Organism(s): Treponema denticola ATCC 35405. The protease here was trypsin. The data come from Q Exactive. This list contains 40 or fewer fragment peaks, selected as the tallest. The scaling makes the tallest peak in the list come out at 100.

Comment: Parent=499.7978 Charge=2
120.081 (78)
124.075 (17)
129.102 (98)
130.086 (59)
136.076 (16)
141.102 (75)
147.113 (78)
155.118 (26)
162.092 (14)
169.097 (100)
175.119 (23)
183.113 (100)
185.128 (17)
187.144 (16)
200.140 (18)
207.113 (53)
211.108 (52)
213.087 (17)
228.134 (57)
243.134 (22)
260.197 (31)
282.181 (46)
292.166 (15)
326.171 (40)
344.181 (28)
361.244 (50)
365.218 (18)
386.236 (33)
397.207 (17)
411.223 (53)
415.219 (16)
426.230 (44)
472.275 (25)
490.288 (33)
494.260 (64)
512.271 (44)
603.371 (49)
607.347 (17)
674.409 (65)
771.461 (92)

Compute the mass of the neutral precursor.
997.581 Da. Working: subtract the proton mass 1.00728 from the m/z, then multiply by 2.

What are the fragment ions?
147.113 → y1 +K
260.197 → y2 +I
361.244 → y3 +T
490.288 → y4 +E
603.371 → y5 +L
674.409 → y6 +A
771.461 → y7 +P
386.236 → y7++
228.134 → b2 +IN
129.102 → y1-H2O
130.086 → y1-NH3
472.275 → y4-H2O
211.108 → b2-NH3
200.140 → a2
282.181 → PAL internal
326.171 → LET-H2O internal
344.181 → LET internal
411.223 → PALE internal
415.219 → ALET internal
512.271 → PALET internal

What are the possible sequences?
INPALETIK (99%)